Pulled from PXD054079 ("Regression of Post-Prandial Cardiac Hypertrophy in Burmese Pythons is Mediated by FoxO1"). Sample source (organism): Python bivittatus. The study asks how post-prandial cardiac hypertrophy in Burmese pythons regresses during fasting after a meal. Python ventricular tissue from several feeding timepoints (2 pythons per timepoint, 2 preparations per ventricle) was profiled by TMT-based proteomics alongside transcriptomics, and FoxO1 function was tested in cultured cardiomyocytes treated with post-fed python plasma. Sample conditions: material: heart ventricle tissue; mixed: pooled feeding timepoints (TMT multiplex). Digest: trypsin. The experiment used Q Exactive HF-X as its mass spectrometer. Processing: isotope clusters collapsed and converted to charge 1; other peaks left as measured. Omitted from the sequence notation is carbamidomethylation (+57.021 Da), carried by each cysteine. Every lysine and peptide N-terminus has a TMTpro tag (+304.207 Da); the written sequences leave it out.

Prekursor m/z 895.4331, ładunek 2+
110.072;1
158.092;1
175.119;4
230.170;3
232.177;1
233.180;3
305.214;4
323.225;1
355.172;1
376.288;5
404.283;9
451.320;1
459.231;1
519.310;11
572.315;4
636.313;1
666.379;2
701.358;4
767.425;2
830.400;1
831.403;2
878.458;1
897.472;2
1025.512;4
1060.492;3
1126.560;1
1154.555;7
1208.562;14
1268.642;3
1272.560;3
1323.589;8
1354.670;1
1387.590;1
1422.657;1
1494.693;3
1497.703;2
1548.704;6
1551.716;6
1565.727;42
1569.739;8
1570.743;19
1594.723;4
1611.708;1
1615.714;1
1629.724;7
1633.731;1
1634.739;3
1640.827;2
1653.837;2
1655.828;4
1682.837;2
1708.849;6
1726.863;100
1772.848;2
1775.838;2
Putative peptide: VDFTEEEISNM(ox)R (0.99)
Modifications: oxidation on M11 | Molecular formula: C69[13C]7H121N17[15N]2O28S | Precursor error: -0.5 ppm | Explained intensity: 21% | Cleavages seen: 8 of 11 | Order not fixed by the main ion series: I8-S9, N10-M11
Fragment annotation:
110.072;1 (?)
158.092;1 (y1-NH3)
175.119;4 (y1)
230.170;3 (?)
232.177;1 (?)
233.180;3 (?)
305.214;4 (whole tag)
323.225;1 (?)
355.172;1 (?)
376.288;5 (a1)
404.283;9 (b1)
451.320;1 (?)
459.231;1 (y4-CH4SO)
519.310;11 (b2)
572.315;4 (y5-CH4SO)
636.313;1 (y5)
666.379;2 (b3)
701.358;4 (y6-CH4SO)
767.425;2 (b4)
830.400;1 (y7-CH4SO)
831.403;2 (?)
878.458;1 (b5-H2O)
897.472;2 (?)
1025.512;4 (b6)
1060.492;3 (y9-CH4SO)
1126.560;1 (a7)
1154.555;7 (b7)
1208.562;14 (?)
1268.642;3 (?)
1272.560;3 (?)
1323.589;8 (?)
1354.670;1 (b9)
1387.590;1 (?)
1422.657;1 (?)
1494.693;3 (?)
1497.703;2 (?)
1548.704;6 (?)
1551.716;6 (?)
1565.727;42 (?)
1569.739;8 (?)
1570.743;19 (?)
1594.723;4 (?)
1611.708;1 (?)
1615.714;1 (?)
1629.724;7 (?)
1633.731;1 (?)
1634.739;3 (?)
1640.827;2 (?)
1653.837;2 (?)
1655.828;4 (?)
1682.837;2 (?)
1708.849;6 (?)
1726.863;100 (?)
1772.848;2 (?)
1775.838;2 (?)